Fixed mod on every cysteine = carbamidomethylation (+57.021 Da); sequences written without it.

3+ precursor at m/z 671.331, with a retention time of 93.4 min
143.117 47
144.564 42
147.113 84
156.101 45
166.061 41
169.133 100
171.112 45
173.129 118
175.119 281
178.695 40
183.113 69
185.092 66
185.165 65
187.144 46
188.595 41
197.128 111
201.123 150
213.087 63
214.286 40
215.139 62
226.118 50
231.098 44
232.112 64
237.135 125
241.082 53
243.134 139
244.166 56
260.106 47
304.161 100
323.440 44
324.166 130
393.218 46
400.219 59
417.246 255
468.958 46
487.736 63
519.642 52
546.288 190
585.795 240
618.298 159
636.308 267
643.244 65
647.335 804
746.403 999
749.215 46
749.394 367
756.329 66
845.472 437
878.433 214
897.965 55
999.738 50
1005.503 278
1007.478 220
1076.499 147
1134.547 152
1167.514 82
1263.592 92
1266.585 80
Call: VHSPSGALEECVVTELER (99%)
PTMs: only the fixed ones
Calculated mass: 2010.9681 Da
Share of listed intensity explained: 77%
Bonds covered: 13 of 17
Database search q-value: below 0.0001
From protein: Filamin B (flnbl, A0A8C4EKW6)
Protein positions: 2369-2386
Fragment annotation:
173.129	int(VT-CO)
175.119	y1
183.113	int(VT-H2O)
185.092	int(SP)
201.123	int(VT)
213.087	int(TE-H2O)
215.139	int(LE-CO)
231.098	int(TE)
232.112	int(CV-CO)
237.135	b2
243.134	int(LE)
260.106	int(CV)
304.161	y2
324.166	b3
400.219	y3-NH3
417.246	y3
546.288	y4
618.298	b7-H2O
636.308	b7
647.335	y5
746.403	y6
749.394	b8
845.472	y7
878.433	b9
1005.503	y8
1007.478	b10
1134.547	y9
1167.514	b11
1263.592	y10
1266.585	b12

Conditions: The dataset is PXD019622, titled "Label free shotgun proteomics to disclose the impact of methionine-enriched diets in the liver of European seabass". The sample was prepared from Dicentrarchus labrax. Experimental condition: material: liver; time: 85 days of feeding. The proteins were cleaved with trypsin. The measurements were made on Q Exactive.